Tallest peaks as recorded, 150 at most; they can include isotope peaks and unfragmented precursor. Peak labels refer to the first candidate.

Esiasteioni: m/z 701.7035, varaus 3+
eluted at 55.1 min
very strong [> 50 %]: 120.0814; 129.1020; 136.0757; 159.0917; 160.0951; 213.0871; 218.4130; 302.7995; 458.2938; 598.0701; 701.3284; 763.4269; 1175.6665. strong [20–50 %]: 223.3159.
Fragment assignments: 120.0814 -> imm. F, 129.1020 -> y1-18, 458.2938 -> y4, 763.4269 -> y7
Putative peptide: KIDATANDVPDSITGFPTIK
Certainty: uncertain
Competing matches: none in contention

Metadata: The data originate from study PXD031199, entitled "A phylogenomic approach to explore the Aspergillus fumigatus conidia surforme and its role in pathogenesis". Sample conditions: material: conidial surface peptides (trypsin shaving); medium: potato dextrose agar. Enzyme used for proteolysis: trypsin. Instrument for these spectra: Q Exactive HF.